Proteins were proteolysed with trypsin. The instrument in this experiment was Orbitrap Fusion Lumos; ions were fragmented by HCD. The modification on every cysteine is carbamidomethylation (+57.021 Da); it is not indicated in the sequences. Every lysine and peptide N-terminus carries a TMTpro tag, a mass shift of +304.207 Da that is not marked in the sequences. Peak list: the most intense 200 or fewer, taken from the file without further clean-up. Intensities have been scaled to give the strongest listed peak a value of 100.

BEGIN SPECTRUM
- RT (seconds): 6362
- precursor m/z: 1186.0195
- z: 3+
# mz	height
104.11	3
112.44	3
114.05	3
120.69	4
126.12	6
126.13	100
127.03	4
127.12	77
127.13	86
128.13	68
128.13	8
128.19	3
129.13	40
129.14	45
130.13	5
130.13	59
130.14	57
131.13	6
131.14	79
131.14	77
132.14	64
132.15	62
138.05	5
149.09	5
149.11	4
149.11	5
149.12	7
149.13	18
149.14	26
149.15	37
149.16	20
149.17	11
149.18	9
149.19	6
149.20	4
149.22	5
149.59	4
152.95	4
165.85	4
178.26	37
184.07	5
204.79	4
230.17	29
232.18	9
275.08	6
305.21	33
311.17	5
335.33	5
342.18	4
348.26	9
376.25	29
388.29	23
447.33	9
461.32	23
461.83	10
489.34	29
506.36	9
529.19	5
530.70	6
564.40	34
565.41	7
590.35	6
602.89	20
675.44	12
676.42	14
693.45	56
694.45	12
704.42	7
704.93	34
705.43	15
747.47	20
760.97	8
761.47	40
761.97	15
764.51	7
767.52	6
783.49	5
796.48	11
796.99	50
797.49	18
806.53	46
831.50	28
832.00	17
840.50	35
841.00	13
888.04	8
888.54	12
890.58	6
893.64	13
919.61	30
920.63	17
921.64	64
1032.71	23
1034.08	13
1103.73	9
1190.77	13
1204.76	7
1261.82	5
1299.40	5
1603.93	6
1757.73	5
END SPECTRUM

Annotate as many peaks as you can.
126.12: reporter | 126.13: reporter | 127.12: reporter | 127.13: reporter | 128.13: reporter | 128.13: reporter | 129.13: reporter | 129.14: reporter | 130.13: reporter | 130.13: reporter | 130.14: reporter | 131.13: reporter | 131.14: reporter | 131.14: reporter | 132.14: reporter | 132.15: reporter | 275.08: int CN | 305.21: tag ion | 348.26: a1 | 376.25: b1 | 461.32: b3^2+ | 461.83: b3^2+ 13C | 489.34: b2 | 564.40: y2 | 565.41: y2 13C | 602.89: b6^2+ | 675.44: y3-18 | 676.42: b7^2+ | 693.45: y3 | 694.45: y3 13C | 704.93: b8^2+ | 705.43: b8^2+ 13C | 761.47: b9^2+ | 761.97: b9^2+ 13C | 796.99: b10^2+ | 797.49: b10^2+ 13C | 806.53: y4 | 831.50: b11-18^2+ | 832.00: b11-18^2+ 13C | 840.50: b11^2+ | 841.00: b11^2+ 13C | 888.04: b12-18^2+ | 888.54: b12-18^2+ 13C | 893.64: a3 | 919.61: y5 | 921.64: b3 | 1032.71: y6 | 1034.08: b14^2+ | 1103.73: y7 | 1190.77: y8 | 1204.76: b6 | 1261.82: y9 | 1603.93: y14

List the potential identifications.
ALKPGEFGLASICNGGGGASALLIEKL
Confidence: confident, 99%

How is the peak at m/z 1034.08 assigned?
m/z 1034.08 is due to b14^2+, that is, the first 14 residues (ALKPGEFGLASICN), charge 2+.

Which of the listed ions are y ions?
y2, y3, y4, y5, y6, y7, y8, y9 and y14.

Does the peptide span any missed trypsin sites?
1 altogether: after K26.